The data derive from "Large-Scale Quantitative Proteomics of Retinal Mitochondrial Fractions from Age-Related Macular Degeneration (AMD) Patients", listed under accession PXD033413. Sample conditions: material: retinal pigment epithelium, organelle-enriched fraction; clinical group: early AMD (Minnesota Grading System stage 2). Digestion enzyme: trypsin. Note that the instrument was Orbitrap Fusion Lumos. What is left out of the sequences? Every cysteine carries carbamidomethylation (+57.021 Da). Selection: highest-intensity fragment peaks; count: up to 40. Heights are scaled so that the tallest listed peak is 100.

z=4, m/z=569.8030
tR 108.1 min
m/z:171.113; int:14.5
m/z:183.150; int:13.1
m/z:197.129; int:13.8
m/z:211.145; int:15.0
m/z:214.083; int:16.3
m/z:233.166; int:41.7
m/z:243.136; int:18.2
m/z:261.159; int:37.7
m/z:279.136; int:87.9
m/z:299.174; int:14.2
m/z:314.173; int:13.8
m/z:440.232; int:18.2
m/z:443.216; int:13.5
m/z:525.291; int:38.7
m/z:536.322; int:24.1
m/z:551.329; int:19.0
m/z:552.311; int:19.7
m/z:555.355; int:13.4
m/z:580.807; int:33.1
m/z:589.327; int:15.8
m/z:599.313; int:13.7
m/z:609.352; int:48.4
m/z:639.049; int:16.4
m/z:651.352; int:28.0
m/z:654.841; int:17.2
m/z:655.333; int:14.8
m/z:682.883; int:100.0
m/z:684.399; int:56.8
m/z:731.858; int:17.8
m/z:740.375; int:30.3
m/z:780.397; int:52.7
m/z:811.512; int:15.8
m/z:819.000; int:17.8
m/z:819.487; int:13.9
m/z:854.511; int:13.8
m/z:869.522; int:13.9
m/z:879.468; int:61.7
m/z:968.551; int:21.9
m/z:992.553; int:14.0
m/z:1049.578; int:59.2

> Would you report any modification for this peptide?
No, none.

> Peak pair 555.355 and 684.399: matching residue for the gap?
Peak-to-peak difference 129.044; matches glutamate (E), residue mass 129.043.

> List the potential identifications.
LKLEAELGNMQGLVEDFKNK
Match confidence: near certain

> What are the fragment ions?
y2 = 261.159, y4 = 536.322, y5 = 651.352, y6 = 780.397, y7 = 879.468, y7++ = 440.232, y8 = 992.553, y9 = 1049.578, y9++ = 525.291, y10++ = 589.327, y11++ = 654.841, y13++ = 740.375, b5 = 555.355, b6 = 684.399, b8 = 854.511, b9 = 968.551, y10-NH3++ = 580.807, y13-NH3++ = 731.858, internal-LG = 171.113, internal-LE = 243.136, internal-QGL = 299.174, internal-LEA = 314.173, internal-LEAE = 443.216

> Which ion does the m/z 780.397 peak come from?
At m/z 780.397: y6, corresponding to the last 6 residues (EDFKNK), charge 1+.

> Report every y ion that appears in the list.
y2, y4, y5, y6, y7, y8, y9, y10, y11 and y13.